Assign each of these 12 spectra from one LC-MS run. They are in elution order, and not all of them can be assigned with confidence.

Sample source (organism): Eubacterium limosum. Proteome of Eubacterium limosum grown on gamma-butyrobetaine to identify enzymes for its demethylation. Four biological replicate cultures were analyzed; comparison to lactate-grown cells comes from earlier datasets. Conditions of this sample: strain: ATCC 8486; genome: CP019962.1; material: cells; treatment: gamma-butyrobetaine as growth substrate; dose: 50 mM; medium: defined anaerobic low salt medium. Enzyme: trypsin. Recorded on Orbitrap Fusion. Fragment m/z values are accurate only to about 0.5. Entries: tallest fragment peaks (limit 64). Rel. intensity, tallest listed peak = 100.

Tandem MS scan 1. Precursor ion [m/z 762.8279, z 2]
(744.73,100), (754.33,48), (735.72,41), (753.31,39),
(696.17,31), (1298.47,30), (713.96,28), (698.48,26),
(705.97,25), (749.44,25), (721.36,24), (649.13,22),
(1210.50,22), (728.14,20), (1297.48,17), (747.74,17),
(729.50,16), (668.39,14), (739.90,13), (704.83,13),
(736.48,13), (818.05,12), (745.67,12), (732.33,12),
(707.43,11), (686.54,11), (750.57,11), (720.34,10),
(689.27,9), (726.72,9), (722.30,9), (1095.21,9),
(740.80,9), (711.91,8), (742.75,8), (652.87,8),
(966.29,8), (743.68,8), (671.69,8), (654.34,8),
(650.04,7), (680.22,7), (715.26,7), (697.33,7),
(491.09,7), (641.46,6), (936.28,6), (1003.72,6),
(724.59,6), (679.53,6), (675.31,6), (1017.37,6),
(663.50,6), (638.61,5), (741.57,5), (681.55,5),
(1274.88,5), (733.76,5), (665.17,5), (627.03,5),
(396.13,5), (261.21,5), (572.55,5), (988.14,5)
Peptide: NLSN[Deamidated]EC[Carbamidomethyl]VSETENK
Confidence: 98%
Calculated monoisotopic mass: 1523.6410 Da; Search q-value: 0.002; Residues whose order the peaks leave open: C6-V7, S8-E9, T10-E11, N12-K13
Identified fragments: 705.97 [y12++], 649.13 [y11++], 1210.50 [y10], 1297.48 [y11], 707.43 [y6], 689.27 [y6-H2O], 1095.21 [y9], 966.29 [y8], 491.09 [y4], 1017.37 [b9-NH3], 261.21 [y2]

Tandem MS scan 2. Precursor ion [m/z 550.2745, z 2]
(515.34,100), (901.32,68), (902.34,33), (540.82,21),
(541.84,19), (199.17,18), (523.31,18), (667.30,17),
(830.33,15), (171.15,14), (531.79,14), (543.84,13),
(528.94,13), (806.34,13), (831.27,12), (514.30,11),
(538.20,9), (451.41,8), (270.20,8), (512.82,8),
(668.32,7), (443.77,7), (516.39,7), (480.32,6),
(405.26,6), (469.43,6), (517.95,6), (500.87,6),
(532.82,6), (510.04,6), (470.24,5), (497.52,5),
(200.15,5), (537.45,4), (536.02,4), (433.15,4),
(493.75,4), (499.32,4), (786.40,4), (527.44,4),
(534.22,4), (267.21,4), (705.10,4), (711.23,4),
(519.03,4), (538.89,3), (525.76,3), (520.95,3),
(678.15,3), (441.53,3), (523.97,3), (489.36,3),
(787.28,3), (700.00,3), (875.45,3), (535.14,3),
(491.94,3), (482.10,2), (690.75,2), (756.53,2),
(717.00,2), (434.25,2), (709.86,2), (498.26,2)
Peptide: VVAYN[Deamidated]GFGSGK
Confidence: 45%
Alternatives: something unlisted, 55%
Identified fragments: 901.32 [y9], 902.34 [y9 13C], 199.17 [b2], 667.30 [y7], 830.33 [y8], 171.15 [a2], 451.41 [y9++], 270.20 [b3], 668.32 [y7 13C], 405.26 [a4], 433.15 [b4], 534.22 [y6-H2O]

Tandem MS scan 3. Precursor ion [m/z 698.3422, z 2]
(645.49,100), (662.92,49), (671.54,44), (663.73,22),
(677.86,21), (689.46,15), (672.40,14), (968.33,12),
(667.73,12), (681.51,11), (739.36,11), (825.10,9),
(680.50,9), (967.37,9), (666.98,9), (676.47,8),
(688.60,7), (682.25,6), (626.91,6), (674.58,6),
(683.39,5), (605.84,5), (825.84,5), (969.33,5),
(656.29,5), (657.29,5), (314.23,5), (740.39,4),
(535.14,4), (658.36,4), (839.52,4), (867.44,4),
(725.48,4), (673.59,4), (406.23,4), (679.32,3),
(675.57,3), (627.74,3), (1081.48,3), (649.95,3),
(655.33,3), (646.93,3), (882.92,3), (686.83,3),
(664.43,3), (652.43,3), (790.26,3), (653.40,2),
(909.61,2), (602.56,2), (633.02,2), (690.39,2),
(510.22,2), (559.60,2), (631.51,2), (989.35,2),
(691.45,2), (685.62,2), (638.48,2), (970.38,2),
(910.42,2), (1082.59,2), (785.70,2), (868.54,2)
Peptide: IAEITQGFEAC[Carbamidomethyl]R isolated at M+1
Confidence: 90%
Calculated monoisotopic mass: 1393.6660 Da; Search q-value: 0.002; Residues whose order the peaks leave open: I1-E3, A10-R12
Identified fragments: 968.33 [y8], 739.36 [y6], 682.25 [y5], 969.33 [y8 13C], 656.29 [b6], 314.23 [b3], 740.39 [y6 13C], 535.14 [y4], 867.44 [y7], 406.23 [y3], 1081.48 [y9], 510.22 [b5-H2O], 989.35 [b9], 1082.59 [y9 13C], 868.54 [y7 13C]

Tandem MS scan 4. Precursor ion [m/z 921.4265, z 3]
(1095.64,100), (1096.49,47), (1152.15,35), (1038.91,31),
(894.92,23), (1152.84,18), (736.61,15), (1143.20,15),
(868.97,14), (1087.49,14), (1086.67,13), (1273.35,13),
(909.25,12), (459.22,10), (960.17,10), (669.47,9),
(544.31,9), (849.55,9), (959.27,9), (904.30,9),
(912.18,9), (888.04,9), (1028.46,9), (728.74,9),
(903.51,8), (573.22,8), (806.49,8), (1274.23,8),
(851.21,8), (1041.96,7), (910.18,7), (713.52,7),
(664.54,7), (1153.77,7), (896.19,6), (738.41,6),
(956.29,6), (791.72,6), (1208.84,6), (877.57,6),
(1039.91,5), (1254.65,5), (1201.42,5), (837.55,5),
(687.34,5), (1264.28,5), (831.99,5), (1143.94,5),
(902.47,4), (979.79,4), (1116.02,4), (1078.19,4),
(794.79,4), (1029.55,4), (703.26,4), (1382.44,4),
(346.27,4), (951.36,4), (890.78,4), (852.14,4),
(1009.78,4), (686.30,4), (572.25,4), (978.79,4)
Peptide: SEELINGTESTESNHQENTFEPIR isolated at M+1
Confidence: 90%
Calculated monoisotopic mass: 2760.2475 Da; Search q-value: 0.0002; Residues whose order the peaks leave open: S1-E2, G7-T8, S10-E12, S13-R24
Identified fragments: 1095.64 [y19++], 1152.15 [y20++], 1038.91 [y18++], 894.92 [y15++], 736.61 [y12++], 1143.20 [y20-H2O++], 1086.67 [y19-H2O++], 1273.35 [y22++], 459.22 [b4], 544.31 [a5], 959.27 [y16++], 1208.84 [y21++], 346.27 [b3], 686.30 [b6], 572.25 [b5]

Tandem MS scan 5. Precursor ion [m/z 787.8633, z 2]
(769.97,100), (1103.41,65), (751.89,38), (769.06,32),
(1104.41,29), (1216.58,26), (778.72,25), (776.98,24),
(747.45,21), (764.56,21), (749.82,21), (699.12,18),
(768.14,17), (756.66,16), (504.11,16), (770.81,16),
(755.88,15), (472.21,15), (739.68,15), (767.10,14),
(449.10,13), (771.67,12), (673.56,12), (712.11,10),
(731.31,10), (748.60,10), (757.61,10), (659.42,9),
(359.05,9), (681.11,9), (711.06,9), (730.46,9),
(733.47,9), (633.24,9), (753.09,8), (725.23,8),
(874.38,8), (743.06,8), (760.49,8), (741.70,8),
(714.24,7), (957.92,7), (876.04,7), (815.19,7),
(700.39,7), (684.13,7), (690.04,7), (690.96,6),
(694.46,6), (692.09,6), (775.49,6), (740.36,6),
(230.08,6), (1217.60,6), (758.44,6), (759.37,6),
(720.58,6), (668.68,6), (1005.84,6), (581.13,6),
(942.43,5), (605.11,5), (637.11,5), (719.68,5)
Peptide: NDELNN[Deamidated]QLEDLEK
Confidence: 50%
Alternatives: NDELN[Deamidated]NQLEDLEK, 45%
Localization is not certain.
Identified fragments for the first candidate: 1103.41 [y9], 1104.41 [y9 13C], 1216.58 [y10], 778.72 [prec-H2O++], 504.11 [y4], 472.21 [b4], 673.56 [y11++], 359.05 [b3], 633.24 [y5], 874.38 [y7], 684.13 [b6-NH3], 230.08 [b2], 1217.60 [y10 13C], 942.43 [b8]

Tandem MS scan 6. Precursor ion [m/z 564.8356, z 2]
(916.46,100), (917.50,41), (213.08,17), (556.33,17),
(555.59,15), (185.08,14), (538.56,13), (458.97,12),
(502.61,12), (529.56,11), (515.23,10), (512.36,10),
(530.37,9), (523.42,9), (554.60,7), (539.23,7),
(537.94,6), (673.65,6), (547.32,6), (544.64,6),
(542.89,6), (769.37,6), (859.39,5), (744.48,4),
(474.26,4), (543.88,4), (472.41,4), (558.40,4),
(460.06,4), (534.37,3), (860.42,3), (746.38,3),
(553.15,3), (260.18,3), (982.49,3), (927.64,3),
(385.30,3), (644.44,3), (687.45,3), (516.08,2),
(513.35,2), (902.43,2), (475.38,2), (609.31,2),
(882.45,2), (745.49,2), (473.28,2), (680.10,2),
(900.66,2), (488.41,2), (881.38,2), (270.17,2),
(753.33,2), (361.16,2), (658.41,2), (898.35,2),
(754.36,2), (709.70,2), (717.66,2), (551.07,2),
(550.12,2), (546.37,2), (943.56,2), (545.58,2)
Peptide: VIGN[Deamidated]GNLSIIK
Confidence: 99%
Calculated monoisotopic mass: 1127.6550 Da; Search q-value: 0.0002; Residues whose order the peaks leave open: N6-I9
Identified fragments: 916.46 [y9], 917.50 [y9 13C], 213.08 [b2], 555.59 [prec-H2O++], 185.08 [a2], 458.97 [y9++], 515.23 [y10++], 539.23 [b6-NH3], 859.39 [y8], 744.48 [y7], 860.42 [y8 13C], 260.18 [y2], 982.49 [b10], 385.30 [b4], 687.45 [y6], 745.49 [y7 13C], 270.17 [b3]

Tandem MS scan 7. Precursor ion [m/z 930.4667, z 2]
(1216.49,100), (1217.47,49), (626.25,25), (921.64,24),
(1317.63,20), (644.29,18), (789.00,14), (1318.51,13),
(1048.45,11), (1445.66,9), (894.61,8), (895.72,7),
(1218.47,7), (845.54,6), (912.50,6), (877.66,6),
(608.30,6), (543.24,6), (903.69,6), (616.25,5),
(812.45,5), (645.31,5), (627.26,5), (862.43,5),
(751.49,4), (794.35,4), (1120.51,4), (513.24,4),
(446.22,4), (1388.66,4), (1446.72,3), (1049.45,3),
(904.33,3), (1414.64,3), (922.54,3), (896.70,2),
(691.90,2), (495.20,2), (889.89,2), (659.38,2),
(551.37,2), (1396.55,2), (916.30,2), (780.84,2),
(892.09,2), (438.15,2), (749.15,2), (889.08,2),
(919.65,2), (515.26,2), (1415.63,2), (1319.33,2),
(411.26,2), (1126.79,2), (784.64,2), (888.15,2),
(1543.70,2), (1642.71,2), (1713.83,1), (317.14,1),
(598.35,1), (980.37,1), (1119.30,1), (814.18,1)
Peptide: GILMGATPAN[Deamidated]ADAMVEVAK
Confidence: 95%
Calculated monoisotopic mass: 1858.9169 Da; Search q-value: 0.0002; Residues whose order the peaks leave open: G1-L3, P8-A9, N10-A11, D12-V15
Identified fragments: 1216.49 [y12], 1217.47 [y12 13C], 626.25 [b7-H2O], 921.64 [prec-H2O++], 1317.63 [y13], 644.29 [b7], 789.00 [y16++], 1318.51 [y13 13C], 1048.45 [y10], 1445.66 [y15], 543.24 [b6], 616.25 [a7], 812.45 [b9], 645.31 [b7 13C], 862.43 [y8], 794.35 [b9-H2O], 446.22 [y4], 1388.66 [y14], 1446.72 [y15 13C], 1049.45 [y10 13C], 1414.64 [b15], 551.37 [y11-H2O++], 1396.55 [b15-H2O], 1415.63 [b15 13C], 1543.70 [b16], 1642.71 [b17], 1713.83 [b18], 317.14 [y3]

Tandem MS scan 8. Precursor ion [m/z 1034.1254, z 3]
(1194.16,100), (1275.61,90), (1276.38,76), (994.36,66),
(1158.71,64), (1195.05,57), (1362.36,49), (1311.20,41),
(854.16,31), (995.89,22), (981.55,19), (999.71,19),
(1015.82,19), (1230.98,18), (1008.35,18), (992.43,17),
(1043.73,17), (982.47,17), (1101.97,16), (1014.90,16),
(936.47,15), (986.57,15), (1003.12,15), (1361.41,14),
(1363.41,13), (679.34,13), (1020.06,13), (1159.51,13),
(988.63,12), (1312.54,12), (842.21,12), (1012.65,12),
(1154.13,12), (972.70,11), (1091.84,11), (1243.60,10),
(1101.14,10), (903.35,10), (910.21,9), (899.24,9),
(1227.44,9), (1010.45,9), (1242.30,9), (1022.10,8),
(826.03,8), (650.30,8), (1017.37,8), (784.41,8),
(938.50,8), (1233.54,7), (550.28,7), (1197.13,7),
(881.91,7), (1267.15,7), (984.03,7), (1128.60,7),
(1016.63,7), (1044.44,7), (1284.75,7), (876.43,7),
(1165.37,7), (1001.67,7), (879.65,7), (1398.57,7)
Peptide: YDVTAYADDVNENFEAYEEKPVSM[Oxidation]AGR isolated at M+1
Confidence: 90%
Calculated monoisotopic mass: 3098.3451 Da; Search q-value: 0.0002; Residues whose order the peaks leave open: Y1-T4, E12-R27
Identified fragments: 1194.16 [y21++], 1275.61 [y22++], 994.36 [y17++], 1158.71 [y20++], 1311.20 [y23++], 1043.73 [y18++], 1101.14 [y19++], 899.24 [b8], 1227.44 [b11], 784.41 [b7], 550.28 [b5]

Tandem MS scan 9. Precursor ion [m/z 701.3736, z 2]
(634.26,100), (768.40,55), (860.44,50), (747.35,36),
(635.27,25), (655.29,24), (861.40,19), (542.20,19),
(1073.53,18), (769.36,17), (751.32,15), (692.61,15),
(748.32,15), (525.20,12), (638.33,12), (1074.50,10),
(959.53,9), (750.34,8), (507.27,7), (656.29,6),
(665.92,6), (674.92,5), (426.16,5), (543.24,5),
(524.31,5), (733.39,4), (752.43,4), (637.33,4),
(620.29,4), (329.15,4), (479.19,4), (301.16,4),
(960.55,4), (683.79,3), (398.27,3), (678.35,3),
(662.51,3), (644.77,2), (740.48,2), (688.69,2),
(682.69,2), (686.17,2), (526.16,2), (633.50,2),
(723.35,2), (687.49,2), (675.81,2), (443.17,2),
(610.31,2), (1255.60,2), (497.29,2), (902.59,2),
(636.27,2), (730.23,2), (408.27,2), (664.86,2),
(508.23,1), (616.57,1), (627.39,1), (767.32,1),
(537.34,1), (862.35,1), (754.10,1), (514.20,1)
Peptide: N[Deamidated]GGVNVIIPENFK
Confidence: 90%
Calculated monoisotopic mass: 1400.7300 Da; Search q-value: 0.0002; Residues whose order the peaks leave open: N1-V4, P9-F12
Identified fragments: 634.26 [y5], 768.40 [b8], 860.44 [y7], 747.35 [y6], 635.27 [y5 13C], 655.29 [b7], 861.40 [y7 13C], 542.20 [b6], 1073.53 [y9], 769.36 [b8 13C], 751.32 [b8-NH3], 692.61 [prec-H2O++], 748.32 [y6 13C], 525.20 [b6-NH3], 638.33 [b7-NH3], 1074.50 [y9 13C], 959.53 [y8], 750.34 [b8-H2O], 656.29 [b7 13C], 426.16 [b5-NH3], 543.24 [b6 13C], 524.31 [b6-H2O], 752.43 [b8-NH3 13C], 637.33 [b7-H2O], 329.15 [b4], 301.16 [a4], 960.55 [y8 13C], 740.48 [a8], 526.16 [b6-NH3 13C], 443.17 [b5], 1255.60 [b12]

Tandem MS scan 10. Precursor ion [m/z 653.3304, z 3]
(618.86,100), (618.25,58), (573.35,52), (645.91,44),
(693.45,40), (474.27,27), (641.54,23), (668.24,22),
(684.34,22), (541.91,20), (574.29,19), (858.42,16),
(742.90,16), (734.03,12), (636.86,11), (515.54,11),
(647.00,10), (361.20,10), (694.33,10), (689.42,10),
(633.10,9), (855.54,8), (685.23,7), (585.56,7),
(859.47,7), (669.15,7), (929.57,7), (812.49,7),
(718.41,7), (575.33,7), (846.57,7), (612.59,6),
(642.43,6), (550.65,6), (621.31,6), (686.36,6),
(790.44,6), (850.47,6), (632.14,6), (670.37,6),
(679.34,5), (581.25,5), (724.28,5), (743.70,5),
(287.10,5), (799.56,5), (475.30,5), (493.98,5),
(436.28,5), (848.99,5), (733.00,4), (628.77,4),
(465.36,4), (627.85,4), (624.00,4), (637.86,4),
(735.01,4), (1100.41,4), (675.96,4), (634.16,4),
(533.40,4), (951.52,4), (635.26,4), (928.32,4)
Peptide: TFNMSSPYTAN[Deamidated]GIVIVSR
Confidence: 99%
Calculated monoisotopic mass: 1956.9615 Da; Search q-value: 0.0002; Residues whose order the peaks leave open: T1-F2, N3-M4, P7-Y8, N11-I13, S17-R18
Identified fragments: 573.35 [y5], 645.91 [y12++], 693.45 [b13++], 474.27 [y4], 668.24 [b6], 684.34 [b13-H2O++], 541.91 [b10-H2O++], 574.29 [y5 13C], 858.42 [y8], 742.90 [b14++], 734.03 [b14-H2O++], 636.86 [b12++ or y12-H2O++], 515.54 [b9++ or y10++], 361.20 [y3], 689.42 [y13++], 855.54 [y16++], 859.47 [y8 13C], 669.15 [b6 13C], 929.57 [y9], 581.25 [b5], 475.30 [y4 13C], 848.99 [b16++], 733.00 [y14++], 465.36 [y9++], 1100.41 [b10], 928.32 [b8]

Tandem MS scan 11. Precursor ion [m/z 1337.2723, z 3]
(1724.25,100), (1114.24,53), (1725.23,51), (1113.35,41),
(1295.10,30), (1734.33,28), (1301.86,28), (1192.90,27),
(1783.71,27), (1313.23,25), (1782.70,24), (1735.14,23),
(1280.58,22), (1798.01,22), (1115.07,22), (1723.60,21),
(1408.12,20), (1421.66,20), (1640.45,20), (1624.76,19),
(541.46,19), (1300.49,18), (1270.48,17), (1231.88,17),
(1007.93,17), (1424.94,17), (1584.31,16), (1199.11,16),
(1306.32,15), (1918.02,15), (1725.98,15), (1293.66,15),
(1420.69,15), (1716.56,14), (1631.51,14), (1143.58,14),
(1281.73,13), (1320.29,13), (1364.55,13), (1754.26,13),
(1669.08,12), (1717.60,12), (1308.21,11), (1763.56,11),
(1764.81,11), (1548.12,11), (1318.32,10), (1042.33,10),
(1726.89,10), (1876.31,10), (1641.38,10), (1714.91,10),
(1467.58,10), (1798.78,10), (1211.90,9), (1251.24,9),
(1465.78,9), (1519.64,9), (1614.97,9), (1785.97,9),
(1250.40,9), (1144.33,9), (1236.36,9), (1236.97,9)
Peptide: SIDVFPAWGHGIQTDGTPDC[Carbamidomethyl]GC[Carbamidomethyl]TDGGYTEAGLMGPIVR isolated at M+2
Confidence: 70%
Alternatives: SIDVFPAWGHGIQ[Deamidated]TDGTPDC[Carbamidomethyl]GC[Carbamidomethyl]TDGGYTEAGLMGPIVR isolated at M+1, 20%
The 1 Da shift has two readings: isotope or deamidation.
Identified fragments for the first candidate: 1724.25 [y33++], 1113.35 [y21++], 1734.33 [b33++], 1783.71 [b17 13C], 1782.70 [b17], 1280.58 [b12], 1624.76 [b15], 541.46 [y5], 1300.49 [y25++], 1007.93 [y19++], 1420.69 [y14], 1143.58 [y11], 1281.73 [b12 13C], 1364.55 [y26++], 1669.08 [b32++], 1764.81 [b17-H2O], 1548.12 [b29++], 1042.33 [y10], 1714.91 [y33-H2O++], 1250.40 [y24++], 1236.97 [b23++]

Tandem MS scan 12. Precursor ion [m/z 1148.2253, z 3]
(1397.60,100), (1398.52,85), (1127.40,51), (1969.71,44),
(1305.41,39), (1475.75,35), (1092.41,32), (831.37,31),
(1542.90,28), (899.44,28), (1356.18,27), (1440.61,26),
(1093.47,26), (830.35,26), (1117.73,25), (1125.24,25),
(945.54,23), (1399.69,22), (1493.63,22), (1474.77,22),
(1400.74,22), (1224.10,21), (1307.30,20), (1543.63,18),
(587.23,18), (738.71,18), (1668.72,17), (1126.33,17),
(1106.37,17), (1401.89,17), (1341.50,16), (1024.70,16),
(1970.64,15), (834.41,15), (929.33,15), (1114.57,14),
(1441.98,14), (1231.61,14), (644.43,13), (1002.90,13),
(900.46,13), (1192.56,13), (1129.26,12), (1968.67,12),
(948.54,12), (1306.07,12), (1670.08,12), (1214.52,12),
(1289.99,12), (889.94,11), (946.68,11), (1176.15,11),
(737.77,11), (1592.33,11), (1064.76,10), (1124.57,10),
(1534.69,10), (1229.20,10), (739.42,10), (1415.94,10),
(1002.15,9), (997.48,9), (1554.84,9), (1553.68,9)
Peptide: YISELEVYESQVLNNGEPSVVYVWN[Deamidated]AVDPK isolated at M+1
Confidence: 50%
Alternatives: something unlisted, 50%
Identified fragments: 1092.41 [y9], 831.37 [y15++], 1440.61 [b12], 1093.47 [y9 13C], 830.35 [y7], 1474.77 [y13], 1341.50 [b11], 834.41 [b7], 929.33 [y8], 644.43 [y6], 997.48 [b8], 1554.84 [b13 13C], 1553.68 [b13]